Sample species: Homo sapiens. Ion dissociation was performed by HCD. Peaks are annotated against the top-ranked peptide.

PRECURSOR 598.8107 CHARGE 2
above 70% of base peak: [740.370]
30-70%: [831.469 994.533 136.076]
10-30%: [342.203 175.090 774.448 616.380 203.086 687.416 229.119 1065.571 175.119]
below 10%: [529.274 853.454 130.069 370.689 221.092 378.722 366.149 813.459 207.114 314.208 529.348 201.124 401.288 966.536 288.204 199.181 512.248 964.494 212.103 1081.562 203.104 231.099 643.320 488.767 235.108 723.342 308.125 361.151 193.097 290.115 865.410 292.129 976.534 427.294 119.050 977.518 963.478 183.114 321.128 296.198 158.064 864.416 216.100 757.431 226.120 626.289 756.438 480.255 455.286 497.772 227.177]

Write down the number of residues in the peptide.
Its length is 11 residues.

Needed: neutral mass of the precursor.
Using (m/z − 1.00728) × 2, the mass is 1195.607 Da.

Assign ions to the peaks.
| m/z | ion |
|---|---|
| 175.119 | y1 |
| 288.204 | y2 |
| 401.288 | y3 |
| 529.348 | y4 |
| 616.380 | y5 |
| 687.416 | y6 |
| 774.448 | y7 |
| 831.469 | y8 |
| 994.533 | y9 |
| 497.772 | y9++ |
| 1065.571 | y10 |
| 203.086 | b2 |
| 366.149 | b3 |
| 756.438 | y7-H2O |
| 378.722 | y7-H2O++ |
| 813.459 | y8-H2O |
| 488.767 | y9-H2O++ |
| 175.090 | a2 |
| 193.097 | YG-CO internal |
| 199.181 | LL-CO internal |
| 207.114 | AY-CO internal |
| 216.100 | SQ internal |
| 221.092 | YG internal |
| 227.177 | LL internal |
| 235.108 | AY internal |
| 290.115 | YGS-H2O internal |
| 292.129 | AYG internal |
| 308.125 | YGS internal |
| 136.076 | Y immonium |

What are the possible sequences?
MAYGSASQLLR - 99%

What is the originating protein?
STE20-related kinase adapter protein beta (STRADB, Q9C0K7), residues 139 to 149.

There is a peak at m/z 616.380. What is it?
The ion y5 accounts for m/z 616.380: the last 5 residues (SQLLR), charge 1+.